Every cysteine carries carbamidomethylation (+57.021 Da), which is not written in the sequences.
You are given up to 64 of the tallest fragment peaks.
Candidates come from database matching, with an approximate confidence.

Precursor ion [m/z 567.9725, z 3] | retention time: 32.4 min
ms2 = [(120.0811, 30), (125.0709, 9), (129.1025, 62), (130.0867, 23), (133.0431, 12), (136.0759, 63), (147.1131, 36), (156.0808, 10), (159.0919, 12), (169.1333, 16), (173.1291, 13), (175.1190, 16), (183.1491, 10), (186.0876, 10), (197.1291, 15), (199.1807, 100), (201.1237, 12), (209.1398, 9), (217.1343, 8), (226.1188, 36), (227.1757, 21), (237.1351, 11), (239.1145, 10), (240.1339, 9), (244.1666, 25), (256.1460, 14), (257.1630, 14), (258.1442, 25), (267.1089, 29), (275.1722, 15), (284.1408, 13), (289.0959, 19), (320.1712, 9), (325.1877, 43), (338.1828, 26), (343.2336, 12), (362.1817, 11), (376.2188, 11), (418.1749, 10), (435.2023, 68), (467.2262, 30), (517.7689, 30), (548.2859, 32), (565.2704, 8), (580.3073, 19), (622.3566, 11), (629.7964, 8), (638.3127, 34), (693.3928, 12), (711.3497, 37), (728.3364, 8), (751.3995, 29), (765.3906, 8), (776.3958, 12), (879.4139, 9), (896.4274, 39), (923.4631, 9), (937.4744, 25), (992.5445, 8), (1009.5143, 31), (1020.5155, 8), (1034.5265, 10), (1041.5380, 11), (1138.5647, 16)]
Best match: LLTVHEIGQYICQK, probability 99%
Chemical formula: C76H124N20O22S | Calculated mass: 1700.8920 Da | Precursor mass error: +2.2 ppm | Intensity explained: 62% | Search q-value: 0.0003 | Protein match: Acyl carrier protein (M513_01133, A0A085NN80) | Protein positions: 130-143 | Protein's organism: Trichuris suis | Neutral mass: 1700.896 Da | Residues the ladder does not order: T3-V4, G8-Q9
Assigned peaks: 147.1131 -> y1; 275.1722 -> y2; 435.2023 -> y3; 548.2859 -> y4; 711.3497 -> y5; 896.4274 -> y7; 1009.5143 -> y8; 1138.5647 -> y9; 638.3127 -> y10^2+; 227.1757 -> b2; 693.3928 -> b6; 129.1025 -> y1-18; 130.0867 -> y1-17; 257.1630 -> y2-18; 258.1442 -> y2-17; 418.1749 -> y3-17; 629.7964 -> y10-17^2+; 199.1807 -> a2; 173.1291 -> int. TV-28; 186.0876 -> int. GQ; 201.1237 -> int. TV; 209.1398 -> int. VH-28; 237.1351 -> int. VH; 239.1145 -> int. HE-28; 267.1089 -> int. HE; 289.0959 -> int. CQ; 320.1712 -> int. TVH-18; 338.1828 -> int. TVH; 467.2262 -> int. TVHE; 133.0431 -> C(cam) immonium; 136.0759 -> Y immonium

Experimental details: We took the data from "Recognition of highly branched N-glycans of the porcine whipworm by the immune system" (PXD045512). Sample: Trichuris suis. SDS-PAGE band excised, reduced, alkylated, in-gel trypsin digestion; nano-LC on Acclaim PepMap C18 (25 cm) with acetonitrile/formic acid gradient; Q Exactive HF Orbitrap, positive mode, top-10 HCD data-dependent acquisition. Proteolysis was carried out with trypsin.